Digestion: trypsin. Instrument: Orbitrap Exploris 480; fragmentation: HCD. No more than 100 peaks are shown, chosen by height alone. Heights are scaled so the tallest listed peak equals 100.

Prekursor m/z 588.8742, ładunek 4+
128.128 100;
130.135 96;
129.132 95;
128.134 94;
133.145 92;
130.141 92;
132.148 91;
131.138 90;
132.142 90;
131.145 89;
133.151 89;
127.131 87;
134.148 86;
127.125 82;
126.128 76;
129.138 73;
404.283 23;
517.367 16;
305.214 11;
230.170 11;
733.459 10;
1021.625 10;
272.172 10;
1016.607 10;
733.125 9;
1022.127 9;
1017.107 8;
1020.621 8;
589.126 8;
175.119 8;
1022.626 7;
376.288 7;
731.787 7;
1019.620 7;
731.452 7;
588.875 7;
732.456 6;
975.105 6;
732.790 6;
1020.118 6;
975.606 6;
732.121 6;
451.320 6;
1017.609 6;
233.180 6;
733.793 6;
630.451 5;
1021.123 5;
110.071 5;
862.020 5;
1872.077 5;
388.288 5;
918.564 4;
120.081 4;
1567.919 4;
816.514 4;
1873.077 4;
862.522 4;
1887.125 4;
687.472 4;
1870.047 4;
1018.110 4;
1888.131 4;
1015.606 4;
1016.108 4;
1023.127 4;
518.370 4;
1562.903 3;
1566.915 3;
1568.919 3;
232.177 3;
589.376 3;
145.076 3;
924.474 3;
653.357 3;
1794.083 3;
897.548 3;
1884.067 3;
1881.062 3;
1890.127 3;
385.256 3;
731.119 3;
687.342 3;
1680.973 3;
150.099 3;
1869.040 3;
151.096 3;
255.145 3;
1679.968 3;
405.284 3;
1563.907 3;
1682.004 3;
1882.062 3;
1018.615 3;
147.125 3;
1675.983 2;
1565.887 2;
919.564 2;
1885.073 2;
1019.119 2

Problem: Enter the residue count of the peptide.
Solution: 13 amino acid residues.

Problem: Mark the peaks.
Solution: y1 +R (175.119); y2 +P (272.172); y3 +L (385.256); y10(2+) (862.020); y11(2+) +L (918.564); y12(2+) +L (975.105); b1 +[TMTpro]-V (404.283); b2 +L (517.367); b3 +L (630.451); b4 +G (687.472); b5 +E (816.514); y2-NH3 (255.145); a1 (376.288); precursor(4+) (588.875); intact tag (305.214); reporter ion (126.128); reporter ion (127.125); reporter ion (127.131); reporter ion (128.128); reporter ion (128.134); reporter ion (129.132); reporter ion (129.138); reporter ion (130.135); reporter ion (130.141); reporter ion (131.138); reporter ion (131.145); reporter ion (132.142); reporter ion (132.148); reporter ion (133.145); reporter ion (133.151); reporter ion (134.148); b1 M+1 (405.284); b2 M+1 (518.370); precursor(4+) M+1 (589.126); precursor(4+) M+2 (589.376); y10(2+) M+1 (862.522); y12(2+) M+1 (975.606)

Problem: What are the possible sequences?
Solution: [TMTpro]-VLLGETGK[TMTpro]EK[TMTpro]LPR
Probability: 99%
Runners-up: -

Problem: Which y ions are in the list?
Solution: y1, y2, y3, y10, y11 and y12.

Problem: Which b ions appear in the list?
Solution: b1, b2, b3, b4 and b5.

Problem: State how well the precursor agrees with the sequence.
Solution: Calculated m/z: 588.8753; error: -1.9 ppm.

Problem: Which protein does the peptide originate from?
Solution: Small ribosomal subunit protein uS17 (RPS11, P62280), residues 23 to 35.